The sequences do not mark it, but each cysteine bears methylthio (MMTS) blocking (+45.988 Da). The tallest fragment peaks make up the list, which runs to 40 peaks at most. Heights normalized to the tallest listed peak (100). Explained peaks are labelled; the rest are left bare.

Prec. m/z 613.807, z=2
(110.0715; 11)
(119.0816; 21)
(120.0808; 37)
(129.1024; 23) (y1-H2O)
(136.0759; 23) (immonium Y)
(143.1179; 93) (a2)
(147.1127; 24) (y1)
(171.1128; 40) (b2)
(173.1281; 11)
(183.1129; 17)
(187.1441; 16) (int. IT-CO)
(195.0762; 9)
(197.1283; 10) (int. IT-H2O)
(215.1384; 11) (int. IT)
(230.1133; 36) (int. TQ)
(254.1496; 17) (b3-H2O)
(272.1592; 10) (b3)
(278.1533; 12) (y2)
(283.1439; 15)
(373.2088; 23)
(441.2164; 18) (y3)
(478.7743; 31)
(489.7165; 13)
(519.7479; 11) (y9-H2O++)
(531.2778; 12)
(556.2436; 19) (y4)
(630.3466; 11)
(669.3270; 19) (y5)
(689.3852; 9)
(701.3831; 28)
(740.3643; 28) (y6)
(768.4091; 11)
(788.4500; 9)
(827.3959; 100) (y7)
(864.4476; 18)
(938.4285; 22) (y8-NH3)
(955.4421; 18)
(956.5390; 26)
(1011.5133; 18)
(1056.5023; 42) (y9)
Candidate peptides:
1. GITQSALDYMK (99%)
Modifications: none
Chemical formula: C53H87N13O18S
Intensity explained: 62%
Species: Rattus norvegicus
Observed mass: 1225.599 Da

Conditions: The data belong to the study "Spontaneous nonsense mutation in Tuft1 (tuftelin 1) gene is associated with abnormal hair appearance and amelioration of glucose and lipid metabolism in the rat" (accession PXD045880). The origin of the sample is Rattus norvegicus. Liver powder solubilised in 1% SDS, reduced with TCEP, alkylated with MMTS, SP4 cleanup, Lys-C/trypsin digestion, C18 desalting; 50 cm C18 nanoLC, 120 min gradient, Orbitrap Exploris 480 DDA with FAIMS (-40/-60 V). Digested with trypsin. Data were collected with HCD fragmentation on Orbitrap Exploris 480.